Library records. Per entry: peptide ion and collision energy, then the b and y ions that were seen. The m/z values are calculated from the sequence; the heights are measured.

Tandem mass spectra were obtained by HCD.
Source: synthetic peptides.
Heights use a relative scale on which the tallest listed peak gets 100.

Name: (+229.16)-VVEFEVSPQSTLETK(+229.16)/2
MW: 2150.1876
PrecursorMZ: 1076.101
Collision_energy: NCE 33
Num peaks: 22
329.239 100 b1
376.276 45 y1
428.307 57 b2
477.323 59 y2
557.350 67 b3
566.824 3 y8 2+
606.366 26 y3
704.418 24 b4
719.450 12 y4
820.498 8 y5
833.461 51 b5
907.530 11 y6
932.529 35 b6
1019.561 33 b7
1035.588 3 y7
1132.641 36 y8
1219.673 23 y9
1244.672 2 b9
1318.742 8 y10
1331.704 1 b10
1447.784 4 y11
1594.853 2 y12

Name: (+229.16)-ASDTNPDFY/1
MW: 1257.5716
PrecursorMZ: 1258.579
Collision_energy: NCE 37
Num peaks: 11
182.081 1 y1
301.207 24 b1
329.150 3 y2
388.239 13 b2
503.266 100 b3
541.229 3 y4
604.314 27 b4
718.357 40 b5
815.410 5 b6
930.437 21 b7
1077.505 1 b8

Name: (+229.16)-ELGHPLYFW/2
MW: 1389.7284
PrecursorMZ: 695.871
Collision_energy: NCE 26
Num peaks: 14
205.097 5 y1
333.692 15 b4 2+
352.166 11 y2
382.219 9 b5 2+
438.761 59 b6 2+
515.229 6 y3
520.292 100 b7 2+
529.318 7 b3
593.827 46 b8 2+
666.377 69 b4
725.366 22 y5
763.430 2 b5
876.514 17 b6
1039.577 13 b7

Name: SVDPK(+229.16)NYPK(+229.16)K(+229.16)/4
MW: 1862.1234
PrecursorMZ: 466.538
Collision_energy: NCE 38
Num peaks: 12
187.108 12 b2
277.534 2 y3 3+
302.135 5 b3
367.270 6 y2 2+
376.276 11 y1
415.797 100 y3 2+
488.988 9 y6 3+
497.328 11 y4 2+
521.339 84 y7 3+
554.350 19 y5 2+
559.682 30 y8 3+
830.586 3 y3

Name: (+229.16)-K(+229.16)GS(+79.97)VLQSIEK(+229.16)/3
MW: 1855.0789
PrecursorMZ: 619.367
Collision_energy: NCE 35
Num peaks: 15
294.218 11 b1 2+
309.705 3 y3 2+
322.728 19 b2 2+
376.276 72 y1
406.228 14 b3 2+
455.762 6 b4 2+
505.318 100 y2
512.304 43 b5 2+
576.333 46 b6 2+
618.402 62 y3
705.434 97 y4
740.912 4 b9 2+
833.493 52 y5
946.577 20 y6
1045.646 13 y7